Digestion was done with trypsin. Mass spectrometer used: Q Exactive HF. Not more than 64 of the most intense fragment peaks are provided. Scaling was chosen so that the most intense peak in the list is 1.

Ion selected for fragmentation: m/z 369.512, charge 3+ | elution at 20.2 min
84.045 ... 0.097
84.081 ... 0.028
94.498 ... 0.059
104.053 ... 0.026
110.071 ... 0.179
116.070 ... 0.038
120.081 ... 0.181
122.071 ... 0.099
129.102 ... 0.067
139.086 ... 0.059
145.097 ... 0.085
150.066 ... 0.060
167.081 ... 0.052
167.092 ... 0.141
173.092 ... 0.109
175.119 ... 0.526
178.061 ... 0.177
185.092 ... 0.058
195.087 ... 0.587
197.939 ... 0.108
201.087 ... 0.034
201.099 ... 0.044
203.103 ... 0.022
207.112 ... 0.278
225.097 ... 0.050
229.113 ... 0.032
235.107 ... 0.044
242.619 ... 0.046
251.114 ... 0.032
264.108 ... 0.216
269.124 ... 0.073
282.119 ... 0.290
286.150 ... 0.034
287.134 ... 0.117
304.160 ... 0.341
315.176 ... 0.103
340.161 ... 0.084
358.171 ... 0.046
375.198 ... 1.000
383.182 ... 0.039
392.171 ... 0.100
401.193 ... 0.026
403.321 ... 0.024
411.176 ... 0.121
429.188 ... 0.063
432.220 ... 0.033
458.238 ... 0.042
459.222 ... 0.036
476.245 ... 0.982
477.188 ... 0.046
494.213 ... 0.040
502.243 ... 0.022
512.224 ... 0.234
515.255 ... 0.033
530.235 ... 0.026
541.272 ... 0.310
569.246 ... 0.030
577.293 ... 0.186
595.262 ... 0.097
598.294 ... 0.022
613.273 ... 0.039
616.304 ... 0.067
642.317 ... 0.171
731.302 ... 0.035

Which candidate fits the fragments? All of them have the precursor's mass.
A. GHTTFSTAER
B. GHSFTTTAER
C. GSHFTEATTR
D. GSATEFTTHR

Pick B, GHSFTTTAER.

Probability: 0.99
What each peak is:
- imm. E-18, 84.045
- imm. H, 110.071
- imm. F, 120.081
- int. TA-28, 145.097
- a2, 167.092
- int. TA, 173.092
- y1, 175.119
- int. TT-18, 185.092
- b2, 195.087
- int. AE, 201.087
- int. TT, 203.103
- int. SF-28, 207.112
- int. HS, 225.097
- int. SF, 235.107
- b3-18, 264.108
- b3, 282.119
- y2-18, 286.150
- y2-17, 287.134
- y2, 304.160
- y3-17, 358.171
- y3, 375.198
- a4, 401.193
- b4-18, 411.176
- b4, 429.188
- y4-18, 458.238
- y4-17, 459.222
- y4, 476.245
- a5, 502.243
- b5-18, 512.224
- b5, 530.235
- y5, 577.293
- b6-18, 613.273